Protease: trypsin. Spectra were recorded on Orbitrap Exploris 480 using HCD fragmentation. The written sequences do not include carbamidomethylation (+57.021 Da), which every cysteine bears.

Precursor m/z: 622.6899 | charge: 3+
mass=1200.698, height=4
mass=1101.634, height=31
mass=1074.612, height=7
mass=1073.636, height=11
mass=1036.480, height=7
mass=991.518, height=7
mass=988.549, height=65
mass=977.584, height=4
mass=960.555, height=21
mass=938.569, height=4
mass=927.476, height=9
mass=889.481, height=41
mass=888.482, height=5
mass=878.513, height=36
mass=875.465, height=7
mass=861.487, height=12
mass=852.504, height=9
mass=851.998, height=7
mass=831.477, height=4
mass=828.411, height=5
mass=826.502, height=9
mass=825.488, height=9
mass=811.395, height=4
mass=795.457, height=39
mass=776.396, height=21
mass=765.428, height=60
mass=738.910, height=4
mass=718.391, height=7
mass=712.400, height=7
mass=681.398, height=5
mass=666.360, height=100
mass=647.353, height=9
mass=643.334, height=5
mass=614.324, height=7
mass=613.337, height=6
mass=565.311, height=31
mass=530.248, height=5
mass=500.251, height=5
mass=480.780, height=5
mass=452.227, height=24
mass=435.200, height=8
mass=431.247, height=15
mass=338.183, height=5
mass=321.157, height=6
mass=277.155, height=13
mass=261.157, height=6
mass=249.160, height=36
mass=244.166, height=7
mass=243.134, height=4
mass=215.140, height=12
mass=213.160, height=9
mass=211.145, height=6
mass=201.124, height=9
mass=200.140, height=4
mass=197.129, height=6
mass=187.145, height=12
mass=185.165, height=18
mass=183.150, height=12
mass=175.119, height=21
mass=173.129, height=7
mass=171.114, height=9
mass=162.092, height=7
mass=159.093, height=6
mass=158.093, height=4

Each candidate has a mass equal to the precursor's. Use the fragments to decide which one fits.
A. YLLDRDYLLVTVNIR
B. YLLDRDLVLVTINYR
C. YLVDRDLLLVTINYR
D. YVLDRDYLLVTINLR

Candidate B. For the b and y ions, the match counts are 7 for A, 18 for B, 15 for C and 3 for D.

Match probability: 99%
Fragment matches:
mz,ion
666.360,y5
988.549,b8
765.428,y6
889.481,b7
795.457,y13++
878.513,y7
249.160,a2
565.311,y4
1101.634,b9
452.227,y3
175.119,y1
776.396,b6
960.555,y8-NH3
185.165,internal-LV-CO
431.247,y7-NH3++
277.155,b2
861.487,y7-NH3
187.145,internal-TI-CO
215.140,internal-TI
1073.636,y9-NH3
201.124,internal-VT
852.504,y14++ iso1
213.160,internal-LV
435.200,y3-NH3
851.998,y14++
173.129,internal-VT-CO
197.129,internal-TI-H2O
321.157,y2-NH3
480.780,y8-NH3++
681.398,y11++
338.183,y2
500.251,internal-LDRD
977.584,y8
738.910,y12++
158.093,y1-NH3
1200.698,b10